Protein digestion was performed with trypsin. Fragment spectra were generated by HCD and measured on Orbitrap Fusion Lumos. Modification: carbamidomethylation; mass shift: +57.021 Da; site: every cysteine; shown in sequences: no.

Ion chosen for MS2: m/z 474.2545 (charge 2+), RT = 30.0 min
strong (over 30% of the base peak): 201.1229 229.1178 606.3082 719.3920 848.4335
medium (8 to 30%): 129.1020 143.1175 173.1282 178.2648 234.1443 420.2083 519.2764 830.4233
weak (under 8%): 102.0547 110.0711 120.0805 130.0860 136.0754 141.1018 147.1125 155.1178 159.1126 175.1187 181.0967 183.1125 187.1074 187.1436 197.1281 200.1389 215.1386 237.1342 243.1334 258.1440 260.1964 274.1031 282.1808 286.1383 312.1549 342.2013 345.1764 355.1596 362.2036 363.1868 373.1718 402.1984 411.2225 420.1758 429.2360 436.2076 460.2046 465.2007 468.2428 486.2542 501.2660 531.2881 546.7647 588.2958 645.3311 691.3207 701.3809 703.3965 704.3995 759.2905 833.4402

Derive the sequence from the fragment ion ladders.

The 2+ precursor at m/z 474.2545 corresponds to a neutral mass of 946.494 Da.

From a start of water plus a proton (19.018), the y ions read from the C-terminal end:
y1 147.1125: +128.0947 = K
y2 234.1443: +87.0318 = S
y3 363.1868: +129.0425 = E
y4 420.2083: +57.0215 = G
y5 519.2764: +99.0681 = V
y6 606.3082: +87.0318 = S
y7 719.3920: +113.0838 = L/I
y8 848.4335: +129.0415 = E
Beyond the last y ion, up to the whole peptide (MH+): 99.07 = V

From the N-terminus, the b series, with one proton (1.007) as its origin:
b2 229.1178: +228.1105 = a gap consistent with D + L/I, or E + V, or M + P
b3 342.2013: +113.0835 = L/I
b4 429.2360: +87.0347 = S

Result: VELSVGESK, 946.497 Da (calculated). The mass differences alone cannot distinguish L from I.

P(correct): 99%
Fragment ions:
719.3920	y7
201.1229	a2
229.1178	b2
606.3082	y6
848.4335	y8
420.2083	y4
234.1443	y2
519.2764	y5
129.1020	y1-H2O
830.4233	y8-H2O
215.1386	EL-CO internal
147.1125	y1
102.0547	E immonium
345.1764	y3-H2O
701.3809	y7-H2O
373.1718	SVGE internal
243.1334	EL internal
363.1868	y3
130.0860	y1-NH3
187.1074	SV internal
411.2225	b4-H2O
588.2958	y6-H2O
286.1383	VGE internal
274.1031	GES internal
402.1984	y4-H2O
159.1126	SV-CO internal
342.2013	b3
429.2360	b4
501.2660	y5-H2O